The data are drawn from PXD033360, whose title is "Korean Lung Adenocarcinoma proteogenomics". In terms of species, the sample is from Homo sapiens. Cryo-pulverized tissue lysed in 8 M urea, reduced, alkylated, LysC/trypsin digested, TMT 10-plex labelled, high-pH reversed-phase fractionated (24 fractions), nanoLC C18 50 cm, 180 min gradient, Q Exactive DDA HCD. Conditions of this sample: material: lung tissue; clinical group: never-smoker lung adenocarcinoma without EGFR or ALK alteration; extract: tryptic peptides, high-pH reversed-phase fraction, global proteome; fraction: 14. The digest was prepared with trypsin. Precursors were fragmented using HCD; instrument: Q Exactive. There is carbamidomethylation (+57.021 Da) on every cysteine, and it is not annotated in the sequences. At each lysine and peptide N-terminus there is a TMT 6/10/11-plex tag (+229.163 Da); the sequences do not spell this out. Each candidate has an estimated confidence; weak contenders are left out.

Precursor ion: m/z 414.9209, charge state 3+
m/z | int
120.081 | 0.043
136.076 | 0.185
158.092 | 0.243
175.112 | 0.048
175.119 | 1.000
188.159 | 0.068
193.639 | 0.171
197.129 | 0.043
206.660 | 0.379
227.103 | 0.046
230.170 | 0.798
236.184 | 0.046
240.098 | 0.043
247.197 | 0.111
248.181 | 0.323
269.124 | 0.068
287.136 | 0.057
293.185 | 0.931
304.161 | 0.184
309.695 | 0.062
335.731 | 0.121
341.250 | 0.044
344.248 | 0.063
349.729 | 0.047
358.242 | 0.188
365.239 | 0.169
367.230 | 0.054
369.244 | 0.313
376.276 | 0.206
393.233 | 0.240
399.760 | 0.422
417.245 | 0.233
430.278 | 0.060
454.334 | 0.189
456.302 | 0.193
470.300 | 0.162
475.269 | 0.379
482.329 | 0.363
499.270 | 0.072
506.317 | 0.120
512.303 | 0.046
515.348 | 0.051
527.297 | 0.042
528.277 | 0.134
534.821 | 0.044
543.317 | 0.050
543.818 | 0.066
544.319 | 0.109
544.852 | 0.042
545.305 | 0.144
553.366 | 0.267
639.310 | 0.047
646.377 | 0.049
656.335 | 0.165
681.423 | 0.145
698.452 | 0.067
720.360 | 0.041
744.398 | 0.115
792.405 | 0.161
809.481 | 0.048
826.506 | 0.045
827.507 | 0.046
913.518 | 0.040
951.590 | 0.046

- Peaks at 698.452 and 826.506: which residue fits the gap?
  Gap: 128.054 | Match: glutamine (Q) | Residue mass: 128.059

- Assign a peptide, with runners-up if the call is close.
  RIAQQLER
Posterior probability: 0.99

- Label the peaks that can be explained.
  - 175.119: y1
- 304.161: y2
- 417.245: y3
- 545.305: y4
- 744.398: y6
- 193.639: b1++
- 698.452: b4
- 349.729: b4++
- 826.506: b5
- 470.300: b6++
- 534.821: b7++
- 158.092: y1-NH3
- 287.136: y2-NH3
- 527.297: y4-H2O
- 528.277: y4-NH3
- 656.335: y5-NH3
- 482.329: b2-NH3
- 553.366: b3-NH3
- 681.423: b4-NH3
- 809.481: b5-NH3
- 230.170: tag ion
- 827.507: b5 M+1